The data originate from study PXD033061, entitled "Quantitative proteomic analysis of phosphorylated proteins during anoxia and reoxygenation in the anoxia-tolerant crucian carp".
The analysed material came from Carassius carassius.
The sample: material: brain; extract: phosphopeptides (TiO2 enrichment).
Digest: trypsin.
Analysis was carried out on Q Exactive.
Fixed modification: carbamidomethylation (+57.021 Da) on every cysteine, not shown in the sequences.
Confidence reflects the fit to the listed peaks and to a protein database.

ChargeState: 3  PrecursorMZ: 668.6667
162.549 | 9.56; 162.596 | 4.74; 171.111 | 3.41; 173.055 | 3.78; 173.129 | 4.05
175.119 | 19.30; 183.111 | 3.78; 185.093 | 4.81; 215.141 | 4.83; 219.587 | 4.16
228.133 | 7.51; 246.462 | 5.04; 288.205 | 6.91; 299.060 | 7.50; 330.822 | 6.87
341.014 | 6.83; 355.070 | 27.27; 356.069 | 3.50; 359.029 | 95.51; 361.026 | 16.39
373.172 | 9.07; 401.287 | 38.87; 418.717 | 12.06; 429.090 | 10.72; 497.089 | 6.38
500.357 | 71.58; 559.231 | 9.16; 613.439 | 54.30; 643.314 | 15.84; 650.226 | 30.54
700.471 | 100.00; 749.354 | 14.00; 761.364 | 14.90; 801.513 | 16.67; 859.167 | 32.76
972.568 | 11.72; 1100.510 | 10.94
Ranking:
- DKEADEAGTDGNTSLVLLR (99%)
Mods: none | Explained intensity: 47% | Cleavages seen: 9 of 18 | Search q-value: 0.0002 | Residues the ladder does not order: D1-E3, A4-D5, E6-N12
Annotated peaks:
162.549 | 9.56 = unknown; 162.596 | 4.74 = unknown; 171.111 | 3.41 = unknown; 173.055 | 3.78 = internal DG; 173.129 | 4.05 = unknown
175.119 | 19.30 = y1; 183.111 | 3.78 = unknown; 185.093 | 4.81 = unknown; 215.141 | 4.83 = unknown; 219.587 | 4.16 = unknown
228.133 | 7.51 = unknown; 246.462 | 5.04 = unknown; 288.205 | 6.91 = y2; 299.060 | 7.50 = unknown; 330.822 | 6.87 = unknown
341.014 | 6.83 = unknown; 355.070 | 27.27 = unknown; 356.069 | 3.50 = unknown; 359.029 | 95.51 = unknown; 361.026 | 16.39 = unknown
373.172 | 9.07 = b3; 401.287 | 38.87 = y3; 418.717 | 12.06 = unknown; 429.090 | 10.72 = unknown; 497.089 | 6.38 = unknown
500.357 | 71.58 = y4; 559.231 | 9.16 = b5; 613.439 | 54.30 = y5; 643.314 | 15.84 = unknown; 650.226 | 30.54 = unknown
700.471 | 100.00 = y6; 749.354 | 14.00 = unknown; 761.364 | 14.90 = unknown; 801.513 | 16.67 = y7; 859.167 | 32.76 = unknown
972.568 | 11.72 = unknown; 1100.510 | 10.94 = unknown